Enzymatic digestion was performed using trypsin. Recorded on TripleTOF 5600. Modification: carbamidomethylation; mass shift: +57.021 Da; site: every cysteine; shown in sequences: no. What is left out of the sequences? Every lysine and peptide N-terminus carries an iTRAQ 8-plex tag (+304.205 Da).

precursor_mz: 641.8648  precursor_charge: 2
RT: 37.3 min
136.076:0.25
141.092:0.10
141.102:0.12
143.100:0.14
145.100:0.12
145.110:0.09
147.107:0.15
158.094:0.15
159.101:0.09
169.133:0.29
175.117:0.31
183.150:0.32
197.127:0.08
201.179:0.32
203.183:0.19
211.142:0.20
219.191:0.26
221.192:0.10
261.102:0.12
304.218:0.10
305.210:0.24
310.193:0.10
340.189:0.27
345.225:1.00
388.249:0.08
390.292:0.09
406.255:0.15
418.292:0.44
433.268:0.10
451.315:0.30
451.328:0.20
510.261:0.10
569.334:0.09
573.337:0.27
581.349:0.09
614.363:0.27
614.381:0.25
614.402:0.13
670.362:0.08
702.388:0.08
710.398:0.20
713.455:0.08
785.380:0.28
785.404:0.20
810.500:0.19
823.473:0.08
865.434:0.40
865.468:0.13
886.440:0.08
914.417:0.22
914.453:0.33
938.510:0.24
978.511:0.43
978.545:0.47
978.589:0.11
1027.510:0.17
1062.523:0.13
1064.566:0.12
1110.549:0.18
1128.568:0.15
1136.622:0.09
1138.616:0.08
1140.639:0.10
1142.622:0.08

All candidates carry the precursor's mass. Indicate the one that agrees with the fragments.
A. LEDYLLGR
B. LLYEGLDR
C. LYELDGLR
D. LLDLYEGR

Choose C, LYELDGLR. Match counts for b and y ions: 5 for A, 4 for B, 10 for C and 3 for D.

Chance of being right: 99%
Identified fragments:
y3	345.225
b1	418.292
y7	865.434
y1	175.117
y5	573.337
Y immonium	136.076
b5	938.510
tag ion	305.210
b3	710.398
y1-NH3	158.094
b2	581.349
a1	390.292
y6	702.388
b4	823.473
Further peaks fit a co-eluting peptide: TYTDELTPIESTVPVYK, charge 4, m/z 641.86; its peaks: y1 451.315, y2 614.381, b3 670.362, y4 810.500, b6 1027.510, b7 1128.568